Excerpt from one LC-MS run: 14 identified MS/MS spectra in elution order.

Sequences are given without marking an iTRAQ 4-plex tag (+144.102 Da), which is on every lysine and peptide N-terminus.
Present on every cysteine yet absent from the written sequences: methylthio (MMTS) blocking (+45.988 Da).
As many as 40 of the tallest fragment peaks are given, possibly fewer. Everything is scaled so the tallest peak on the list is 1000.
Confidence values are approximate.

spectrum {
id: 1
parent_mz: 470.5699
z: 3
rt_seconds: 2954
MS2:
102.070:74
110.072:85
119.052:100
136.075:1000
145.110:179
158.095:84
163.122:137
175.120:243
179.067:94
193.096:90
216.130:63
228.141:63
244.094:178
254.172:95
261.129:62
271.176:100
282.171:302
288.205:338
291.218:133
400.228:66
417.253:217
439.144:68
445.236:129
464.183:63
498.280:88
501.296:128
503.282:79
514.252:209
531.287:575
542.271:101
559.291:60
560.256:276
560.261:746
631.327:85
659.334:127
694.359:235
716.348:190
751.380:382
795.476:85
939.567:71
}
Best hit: HYDVGYNEIR
Confidence: very high, 99%
Other candidates: none close
Measured neutral mass: 1408.688 Da
What each peak is:
  136.075 Y immonium
  560.261 b_3
  531.287 y_4
  751.380 y_6
  288.205 y_2
  282.171 b_1
  175.120 y_1
  694.359 y_5
  417.253 y_3
  716.348 b_5
  145.110 intact tag
  244.094 internal-NE
  445.236 b_2
  659.334 b_4
  271.176 y_2-NH3
  254.172 a_1
  110.072 H immonium
  158.095 y_1-NH3
  400.228 y_3-NH3
  464.183 internal-GYNE

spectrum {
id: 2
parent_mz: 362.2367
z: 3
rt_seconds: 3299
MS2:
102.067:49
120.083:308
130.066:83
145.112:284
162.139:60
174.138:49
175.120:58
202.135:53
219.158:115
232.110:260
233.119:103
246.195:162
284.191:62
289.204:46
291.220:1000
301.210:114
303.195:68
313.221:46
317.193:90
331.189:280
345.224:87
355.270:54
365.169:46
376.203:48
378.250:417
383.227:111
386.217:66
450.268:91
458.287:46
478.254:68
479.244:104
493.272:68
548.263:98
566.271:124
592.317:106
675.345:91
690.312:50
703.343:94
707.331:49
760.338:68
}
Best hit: RVVAGLGLR
Confidence: high, 90%
Other candidates: none close
Measured neutral mass: 1083.688 Da
What each peak is:
  301.210 b_1
  345.224 y_3
  175.120 y_1

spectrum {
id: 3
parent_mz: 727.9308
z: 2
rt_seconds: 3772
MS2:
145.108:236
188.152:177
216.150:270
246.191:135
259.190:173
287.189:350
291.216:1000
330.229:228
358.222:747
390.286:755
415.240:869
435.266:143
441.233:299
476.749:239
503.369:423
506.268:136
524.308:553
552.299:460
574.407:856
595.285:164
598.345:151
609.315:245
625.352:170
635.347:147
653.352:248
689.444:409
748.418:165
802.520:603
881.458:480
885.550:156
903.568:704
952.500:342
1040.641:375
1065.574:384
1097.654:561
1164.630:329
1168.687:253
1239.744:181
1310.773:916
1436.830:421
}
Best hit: AAAGHTLDALVK
Confidence: very high, 99%
Other candidates: none close
Measured neutral mass: 1453.847 Da
What each peak is:
  291.216 y_1
  415.240 b_4
  574.407 y_4
  390.286 y_2
  358.222 b_3
  903.568 y_7
  802.520 y_6
  1097.654 y_9
  524.308 a_5
  881.458 b_8
  552.299 b_5
  503.369 y_3
  689.444 y_5
  1065.574 b_10
  1040.641 y_8
  287.189 b_2
  952.500 b_9
  1164.630 b_11
  441.233 b_8^2
  216.150 b_1
  1168.687 y_10
  653.352 b_6
  476.749 b_9^2
  330.229 a_3
  188.152 a_1
  259.190 a_2
  625.352 a_6
  748.418 b_7-H2O
  885.550 y_7-H2O
  635.347 b_6-H2O

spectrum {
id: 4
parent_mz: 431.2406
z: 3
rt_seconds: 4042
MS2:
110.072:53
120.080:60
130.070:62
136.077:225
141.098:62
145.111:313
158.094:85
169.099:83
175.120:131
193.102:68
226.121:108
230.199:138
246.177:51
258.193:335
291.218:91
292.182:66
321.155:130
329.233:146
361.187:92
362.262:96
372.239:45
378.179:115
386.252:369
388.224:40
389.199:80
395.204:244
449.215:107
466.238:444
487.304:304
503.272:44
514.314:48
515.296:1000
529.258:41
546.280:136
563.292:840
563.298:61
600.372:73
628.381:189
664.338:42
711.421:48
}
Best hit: LAGEITPAGYR
Confidence: very high, 99%
Other candidates: none close
Measured neutral mass: 1290.700 Da
What each peak is:
  515.296 b_4
  563.292 y_5
  466.238 y_4
  386.252 b_3
  258.193 b_1
  145.111 intact tag
  487.304 a_4
  395.204 y_3
  136.077 Y immonium
  628.381 b_5
  329.233 b_2
  230.199 a_1
  175.120 y_1
  321.155 y_2-NH3
  378.179 y_3-NH3
  226.121 internal-PAG
  449.215 y_4-NH3
  158.094 y_1-NH3
  169.099 internal-PA
  711.421 b_6-H2O
  664.338 y_6

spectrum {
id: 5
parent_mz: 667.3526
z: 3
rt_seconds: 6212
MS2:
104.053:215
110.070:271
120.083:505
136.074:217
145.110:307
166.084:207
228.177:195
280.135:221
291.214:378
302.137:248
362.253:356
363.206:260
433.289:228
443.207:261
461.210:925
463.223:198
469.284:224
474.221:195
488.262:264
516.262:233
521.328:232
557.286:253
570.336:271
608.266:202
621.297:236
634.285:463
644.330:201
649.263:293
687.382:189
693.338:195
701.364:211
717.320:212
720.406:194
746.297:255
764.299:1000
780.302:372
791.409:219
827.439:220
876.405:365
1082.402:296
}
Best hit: SSAEDIELALDAAHAAK
Confidence: high, 90%
Other candidates: none close
Measured neutral mass: 1999.036 Da
What each peak is:
  634.285 b_5
  291.214 y_1
  876.405 b_7
  362.253 y_2
  145.110 intact tag
  110.070 H immonium
  433.289 y_3
  827.439 y_7

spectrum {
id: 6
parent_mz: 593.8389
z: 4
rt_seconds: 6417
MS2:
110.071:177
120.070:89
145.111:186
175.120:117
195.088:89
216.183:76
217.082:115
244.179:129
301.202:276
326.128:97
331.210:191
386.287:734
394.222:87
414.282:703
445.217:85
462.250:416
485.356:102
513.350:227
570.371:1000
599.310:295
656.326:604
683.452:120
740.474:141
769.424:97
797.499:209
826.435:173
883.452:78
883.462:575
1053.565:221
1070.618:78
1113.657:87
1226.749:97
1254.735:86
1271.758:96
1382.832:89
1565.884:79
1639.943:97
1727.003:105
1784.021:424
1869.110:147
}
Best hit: VSTRPAVQSALKAEGLLQDT
Confidence: high, 90%
Other candidates: none close
Measured neutral mass: 2371.326 Da
What each peak is:
  1784.021 b_15
  1053.565 b_9-NH3
  331.210 b_2
  145.111 intact tag
  244.179 b_1
  217.082 y_2-H2O
  1727.003 b_14
  1254.735 b_11
  1070.618 b_9
  216.183 a_1

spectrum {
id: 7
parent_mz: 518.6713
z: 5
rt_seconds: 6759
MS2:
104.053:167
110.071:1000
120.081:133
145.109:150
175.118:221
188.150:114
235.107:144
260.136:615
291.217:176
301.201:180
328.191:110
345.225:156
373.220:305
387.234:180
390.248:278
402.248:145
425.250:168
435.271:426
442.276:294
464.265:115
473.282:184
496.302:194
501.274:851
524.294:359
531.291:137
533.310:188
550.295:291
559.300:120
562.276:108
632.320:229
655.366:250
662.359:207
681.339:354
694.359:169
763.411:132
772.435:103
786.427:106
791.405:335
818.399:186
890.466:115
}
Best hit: DIQMHPYKEEVLHMDFLR
Confidence: very high, 99%
Other candidates: none close
Measured neutral mass: 2588.320 Da
What each peak is:
  110.071 H immonium
  501.274 b_3
  260.136 b_1
  435.271 y_3
  681.339 y_5
  791.405 internal-PYKEE
  373.220 b_2
  550.295 y_4
  632.320 b_4
  175.118 y_1
  662.359 internal-PYKE
  818.399 y_6
  473.282 a_3
  104.053 M immonium
  345.225 a_2
  145.109 intact tag
  402.248 internal-KE
  531.291 internal-KEE
  120.081 F immonium
  890.466 internal-PYKEEV

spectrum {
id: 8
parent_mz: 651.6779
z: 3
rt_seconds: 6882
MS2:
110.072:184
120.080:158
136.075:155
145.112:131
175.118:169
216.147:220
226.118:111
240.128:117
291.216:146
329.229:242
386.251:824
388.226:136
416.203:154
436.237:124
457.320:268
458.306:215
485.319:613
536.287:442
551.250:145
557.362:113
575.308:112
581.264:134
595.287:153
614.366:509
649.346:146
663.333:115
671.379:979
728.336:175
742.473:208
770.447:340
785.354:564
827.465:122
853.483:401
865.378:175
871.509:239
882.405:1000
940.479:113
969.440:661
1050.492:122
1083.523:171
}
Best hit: ALGVEGVTISPGFNYER
Confidence: very high, 99%
Other candidates: none close
Measured neutral mass: 1952.012 Da
What each peak is:
  882.405 y_7
  671.379 b_6
  386.251 b_3
  969.440 y_8
  485.319 b_4
  785.354 y_6
  614.366 b_5
  853.483 b_8-H2O
  770.447 b_7
  457.320 a_4
  329.229 b_2
  871.509 b_8
  216.147 b_1
  865.378 y_7-NH3
  728.336 y_5
  175.118 y_1
  120.080 F immonium
  136.075 Y immonium
  581.264 y_4

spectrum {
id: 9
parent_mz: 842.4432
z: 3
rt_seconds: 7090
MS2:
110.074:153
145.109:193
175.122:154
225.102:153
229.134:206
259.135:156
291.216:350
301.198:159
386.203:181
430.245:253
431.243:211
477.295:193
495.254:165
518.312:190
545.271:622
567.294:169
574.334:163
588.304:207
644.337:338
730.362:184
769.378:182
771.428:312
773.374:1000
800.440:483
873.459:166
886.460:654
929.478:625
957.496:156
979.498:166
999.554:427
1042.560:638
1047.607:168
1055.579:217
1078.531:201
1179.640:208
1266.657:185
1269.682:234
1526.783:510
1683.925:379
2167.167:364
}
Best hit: IGDDVEILPYSHIEGAQIGAGAR
Confidence: very high, 99%
Other candidates: none close
Measured neutral mass: 2524.308 Da
What each peak is:
  773.374 b_6
  886.460 b_7
  1042.560 y_11
  929.478 y_10
  545.271 b_4
  1526.783 y_15
  800.440 y_9
  999.554 b_8
  644.337 b_5
  430.245 b_3
  431.243 y_5
  1179.640 y_12
  145.109 intact tag
  1266.657 y_13
  110.074 H immonium

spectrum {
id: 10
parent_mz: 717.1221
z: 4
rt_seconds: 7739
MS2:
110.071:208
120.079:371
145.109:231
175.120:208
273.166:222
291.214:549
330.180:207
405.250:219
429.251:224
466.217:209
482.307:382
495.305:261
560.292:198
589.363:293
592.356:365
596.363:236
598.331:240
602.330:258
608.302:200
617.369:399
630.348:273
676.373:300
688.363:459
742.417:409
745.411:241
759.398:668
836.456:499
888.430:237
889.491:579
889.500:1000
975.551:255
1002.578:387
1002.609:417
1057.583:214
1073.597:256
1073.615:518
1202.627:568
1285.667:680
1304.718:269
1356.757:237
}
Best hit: ATKGQDIAETAFQTNLEAAEEIAR
Confidence: high, 90%
Other candidates: none close
Measured neutral mass: 2864.459 Da
What each peak is:
  889.500 b_6
  759.398 y_7
  1073.615 b_8
  688.363 y_6
  1002.578 b_7
  120.079 F immonium
  1356.757 b_11-H2O
  888.430 y_8
  145.109 intact tag
  175.120 y_1

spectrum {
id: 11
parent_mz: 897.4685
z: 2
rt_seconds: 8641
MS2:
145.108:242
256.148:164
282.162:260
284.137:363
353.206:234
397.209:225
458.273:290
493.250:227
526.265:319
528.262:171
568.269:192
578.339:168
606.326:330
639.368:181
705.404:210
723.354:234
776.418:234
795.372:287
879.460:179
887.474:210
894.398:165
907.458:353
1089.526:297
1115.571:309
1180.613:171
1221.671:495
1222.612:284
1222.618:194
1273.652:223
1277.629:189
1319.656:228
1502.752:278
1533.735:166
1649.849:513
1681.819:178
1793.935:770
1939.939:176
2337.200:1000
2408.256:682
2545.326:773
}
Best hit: FSGGLVGYFGYDIVR
Confidence: high, 90%
Other candidates: none close
Measured neutral mass: 1792.922 Da
What each peak is:
  606.326 b_5
  1089.526 y_9
  1502.752 y_14
  145.108 intact tag
  493.250 b_4
  705.404 b_6
  578.339 a_5

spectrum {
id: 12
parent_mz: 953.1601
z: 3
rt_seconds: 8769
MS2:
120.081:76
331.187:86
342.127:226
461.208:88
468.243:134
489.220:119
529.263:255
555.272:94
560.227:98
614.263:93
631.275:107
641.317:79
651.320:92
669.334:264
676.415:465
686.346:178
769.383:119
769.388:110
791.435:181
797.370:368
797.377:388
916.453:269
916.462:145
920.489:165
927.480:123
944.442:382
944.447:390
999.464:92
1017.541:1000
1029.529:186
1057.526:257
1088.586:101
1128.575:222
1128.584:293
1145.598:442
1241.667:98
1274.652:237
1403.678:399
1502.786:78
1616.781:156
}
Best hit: WHSNQFIAINVEEGAPEDFAAIVR
Confidence: very high, 99%
Other candidates: none close
Measured neutral mass: 2856.458 Da
What each peak is:
  1017.541 y_9
  676.415 y_6
  1145.598 y_11
  1403.678 y_13
  944.447 b_6
  797.377 b_5
  916.453 a_6
  669.334 b_4
  1057.526 b_7
  529.263 b_7^2
  1274.652 y_12
  342.127 internal-PED
  1128.575 b_8
  791.435 y_7
  920.489 y_8
  1616.781 y_15
  468.243 b_2
  769.388 a_5
  631.275 internal-PEDFAA
  1088.586 y_10
  1241.667 b_9
  555.272 b_3
  651.320 b_4-H2O
  331.187 b_1
  120.081 F immonium

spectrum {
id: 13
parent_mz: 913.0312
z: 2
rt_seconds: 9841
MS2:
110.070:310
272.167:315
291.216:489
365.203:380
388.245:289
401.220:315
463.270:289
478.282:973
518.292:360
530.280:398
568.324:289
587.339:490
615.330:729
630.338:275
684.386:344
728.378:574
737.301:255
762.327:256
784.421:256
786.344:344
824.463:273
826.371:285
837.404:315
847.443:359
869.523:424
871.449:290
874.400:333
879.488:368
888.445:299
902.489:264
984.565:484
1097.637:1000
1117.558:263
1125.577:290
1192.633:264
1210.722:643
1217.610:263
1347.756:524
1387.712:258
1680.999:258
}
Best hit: GYLHLLDTLLAQAPR
Confidence: high, 90%
Other candidates: none close
Measured neutral mass: 1824.048 Da
What each peak is:
  1097.637 y_10
  478.282 b_3
  615.330 b_4
  1210.722 y_11
  1347.756 y_12
  984.565 y_9
  869.523 y_8
  272.167 y_2
  110.070 H immonium

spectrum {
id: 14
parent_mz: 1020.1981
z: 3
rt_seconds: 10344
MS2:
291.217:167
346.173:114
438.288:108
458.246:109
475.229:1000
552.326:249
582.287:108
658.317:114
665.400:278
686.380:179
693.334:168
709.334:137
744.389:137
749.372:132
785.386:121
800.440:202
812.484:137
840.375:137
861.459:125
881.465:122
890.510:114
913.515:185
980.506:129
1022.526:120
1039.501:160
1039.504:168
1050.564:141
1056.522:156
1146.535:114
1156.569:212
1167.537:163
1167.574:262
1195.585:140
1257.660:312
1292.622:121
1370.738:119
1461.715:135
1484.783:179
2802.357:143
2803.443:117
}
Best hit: TNDPHSATAQFFINLTDNDFLNFK
Confidence: high, 90%
Other candidates: none close
Measured neutral mass: 3057.572 Da
What each peak is:
  475.229 b_3
  665.400 y_4
  552.326 y_3
  1156.569 y_8
  291.217 y_1
  1167.537 b_10
  1039.501 b_9
  812.484 y_5
  709.334 b_5
  1461.715 b_12
  346.173 b_5-H2O^2
  438.288 y_2

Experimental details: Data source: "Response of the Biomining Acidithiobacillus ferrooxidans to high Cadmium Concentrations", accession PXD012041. Derived from Acidithiobacillus ferrooxidans ATCC 53993. Digested with trypsin. The measurements were made on TripleTOF 5600.